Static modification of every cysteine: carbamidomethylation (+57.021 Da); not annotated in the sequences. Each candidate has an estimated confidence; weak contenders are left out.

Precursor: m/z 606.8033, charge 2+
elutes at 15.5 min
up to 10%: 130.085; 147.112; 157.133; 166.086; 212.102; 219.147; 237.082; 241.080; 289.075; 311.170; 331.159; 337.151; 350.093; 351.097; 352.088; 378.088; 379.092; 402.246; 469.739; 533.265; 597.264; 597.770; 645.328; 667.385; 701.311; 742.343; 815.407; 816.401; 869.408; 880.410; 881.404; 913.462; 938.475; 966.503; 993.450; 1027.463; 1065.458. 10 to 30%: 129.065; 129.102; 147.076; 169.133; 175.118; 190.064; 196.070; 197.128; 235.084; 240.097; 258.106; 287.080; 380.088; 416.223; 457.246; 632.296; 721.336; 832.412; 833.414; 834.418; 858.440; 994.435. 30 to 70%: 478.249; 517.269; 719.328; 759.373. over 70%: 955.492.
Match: EQPVNQDNLR
Certainty: 99%
Calculated mass: 1211.5895 Da
Error: +2.1 ppm
Intensity explained: 38%
Bond coverage: 7 of 9
Source protein: CRAL-TRIO domain-containing protein (unc-73, O61528)
Position in protein: 44-53
Species: Caenorhabditis elegans
Precursor neutral mass: 1211.592 Da
Order taken from the database: E1-Q2, N8-L9
Ions assigned: 175.12 = y1 +R | 402.25 = y3 +NL | 517.27 = y4 +D | 645.33 = y5 +Q | 759.37 = y6 +N | 858.44 = y7 +V | 955.49 = y8 +P | 478.25 = y8++ | 258.11 = b2 +EQ | 742.34 = y6-NH3 | 469.74 = y8-NH3++ | 240.10 = b2-H2O | 241.08 = b2-NH3 | 337.15 = b3-H2O | 311.17 = internal PVN

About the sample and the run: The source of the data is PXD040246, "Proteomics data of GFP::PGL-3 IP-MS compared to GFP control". The sample was prepared from Caenorhabditis elegans. Recorded for this sample: material: embryos; treatment: heat stress (26 °C); extract: GFP-Trap immunoprecipitation. For digestion, trypsin was used. Spectra were acquired by HCD fragmentation; the instrument was Orbitrap Exploris 480.